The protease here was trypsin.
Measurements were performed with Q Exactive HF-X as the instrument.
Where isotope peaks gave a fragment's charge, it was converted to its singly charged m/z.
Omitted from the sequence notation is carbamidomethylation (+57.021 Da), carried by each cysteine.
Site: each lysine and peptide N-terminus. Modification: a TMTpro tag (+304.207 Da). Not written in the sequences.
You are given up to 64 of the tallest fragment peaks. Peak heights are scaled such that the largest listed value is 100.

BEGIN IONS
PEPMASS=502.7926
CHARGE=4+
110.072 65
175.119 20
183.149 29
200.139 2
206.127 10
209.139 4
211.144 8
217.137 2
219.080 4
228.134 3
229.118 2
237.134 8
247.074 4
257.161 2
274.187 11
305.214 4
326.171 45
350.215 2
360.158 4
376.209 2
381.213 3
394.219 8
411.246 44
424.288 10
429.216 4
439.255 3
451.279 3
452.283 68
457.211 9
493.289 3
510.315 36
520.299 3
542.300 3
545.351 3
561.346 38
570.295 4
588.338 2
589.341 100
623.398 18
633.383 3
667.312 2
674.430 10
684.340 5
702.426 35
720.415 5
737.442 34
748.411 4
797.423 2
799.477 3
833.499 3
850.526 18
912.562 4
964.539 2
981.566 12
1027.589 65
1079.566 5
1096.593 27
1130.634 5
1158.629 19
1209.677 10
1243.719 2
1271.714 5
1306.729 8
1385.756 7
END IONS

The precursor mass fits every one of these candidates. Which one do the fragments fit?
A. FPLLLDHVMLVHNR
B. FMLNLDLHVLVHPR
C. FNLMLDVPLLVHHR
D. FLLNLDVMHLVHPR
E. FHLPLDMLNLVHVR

Option E: FHLPLDMLNLVHVR. Count of matched b and y ions: 2 for A, 2 for B, 2 for C, 2 for D and 21 for E.

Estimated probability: 99%
Ion assignments: 175.119 -> y1, 274.187 -> y2, 411.246 -> y3, 206.127 -> y3 2+, 510.315 -> y4, 623.398 -> y5, 737.442 -> y6, 850.526 -> y7, 981.566 -> y8, 1096.593 -> y9, 1209.677 -> y10, 1306.729 -> y11, 452.283 -> b1, 589.341 -> b2, 702.426 -> b3, 799.477 -> b4, 912.562 -> b5, 1027.589 -> b6, 1158.629 -> b7, 1271.714 -> b8, 1385.756 -> b9, 257.161 -> y2-NH3, 394.219 -> y3-NH3, 493.289 -> y4-NH3, 720.415 -> y6-NH3, 833.499 -> y7-NH3, 964.539 -> y8-NH3, 1079.566 -> y9-NH3, 424.288 -> a1, 561.346 -> a2, 674.430 -> a3, 1130.634 -> a7, 1243.719 -> a8, 183.149 -> int(LP-CO), 200.139 -> int(LN-CO), 209.139 -> int(VH-CO), 211.144 -> int(LP), 219.080 -> int(DM-CO), 228.134 -> int(LN), 229.118 -> int(LD), 237.134 -> int(VH), 247.074 -> int(DM), 326.171 -> int(PLD), 360.158 -> int(LDM), 439.255 -> int(LPLD), 457.211 -> int(PLDM), 570.295 -> int(PLDML), 684.340 -> int(PLDMLN), 110.072 -> imm H, 305.214 -> cleaved tag